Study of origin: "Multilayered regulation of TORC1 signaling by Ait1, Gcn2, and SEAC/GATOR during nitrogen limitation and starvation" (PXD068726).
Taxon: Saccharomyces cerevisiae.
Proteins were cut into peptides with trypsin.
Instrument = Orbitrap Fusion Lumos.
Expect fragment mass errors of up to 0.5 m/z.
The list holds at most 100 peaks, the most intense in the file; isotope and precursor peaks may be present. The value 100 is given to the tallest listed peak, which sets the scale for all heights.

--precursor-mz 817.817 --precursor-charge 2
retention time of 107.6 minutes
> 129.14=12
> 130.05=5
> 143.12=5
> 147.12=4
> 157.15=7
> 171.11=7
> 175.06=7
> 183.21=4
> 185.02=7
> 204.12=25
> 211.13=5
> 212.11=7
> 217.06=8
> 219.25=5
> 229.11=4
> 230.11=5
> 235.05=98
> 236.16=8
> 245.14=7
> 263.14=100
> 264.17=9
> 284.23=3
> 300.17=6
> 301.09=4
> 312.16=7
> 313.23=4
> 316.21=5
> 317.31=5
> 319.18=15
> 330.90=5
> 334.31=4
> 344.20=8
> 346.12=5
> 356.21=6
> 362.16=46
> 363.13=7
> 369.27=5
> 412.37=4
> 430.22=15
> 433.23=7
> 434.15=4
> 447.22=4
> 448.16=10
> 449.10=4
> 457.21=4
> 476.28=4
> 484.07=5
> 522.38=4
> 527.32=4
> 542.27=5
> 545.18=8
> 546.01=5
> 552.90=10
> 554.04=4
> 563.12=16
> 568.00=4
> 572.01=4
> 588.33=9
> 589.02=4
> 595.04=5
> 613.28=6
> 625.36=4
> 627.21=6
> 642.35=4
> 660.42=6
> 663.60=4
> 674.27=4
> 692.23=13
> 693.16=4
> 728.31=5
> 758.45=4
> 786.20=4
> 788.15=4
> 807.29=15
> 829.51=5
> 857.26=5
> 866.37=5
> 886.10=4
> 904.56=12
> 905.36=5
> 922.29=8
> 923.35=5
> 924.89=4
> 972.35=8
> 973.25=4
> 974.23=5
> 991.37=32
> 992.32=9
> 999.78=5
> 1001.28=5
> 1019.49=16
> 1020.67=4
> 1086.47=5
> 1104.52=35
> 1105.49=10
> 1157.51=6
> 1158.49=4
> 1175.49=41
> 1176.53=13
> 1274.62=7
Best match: DFVALS(ph)DDEDEDGK
How sure: high, 99%
PTMs: phosphorylation on S6; Molecular formula: C64H96N15O33P; Theoretical neutral mass: 1633.6033 Da; Matched intensity: 61%; Bond coverage: 11 of 13; Organism: Saccharomyces cerevisiae; Measured neutral mass: 1633.619 Da
Labelled peaks: 147.12 = y1; 204.12 = y2; 319.18 = y3; 448.16 = y4; 563.12 = y5; 692.23 = y6; 807.29 = y7; 922.29 = y8; 263.14 = b2; 362.16 = b3; 433.23 = b4; 129.14 = y1-H2O; 430.22 = y4-H2O; 674.27 = y6-H2O; 991.37 = y9-H3PO4; 1104.52 = y10-H3PO4; 552.90 = y10-H3PO4^2; 1175.49 = y11-H3PO4; 588.33 = y11-H3PO4^2; 1274.62 = y12-H3PO4; 245.14 = b2-H2O; 344.20 = b3-H2O; 235.05 = a2; 363.13 = b3+i; 693.16 = y6+i; 923.35 = y8+i; 992.32 = y9-H3PO4+i; 1105.49 = y10-H3PO4+i; 1176.53 = y11-H3PO4+i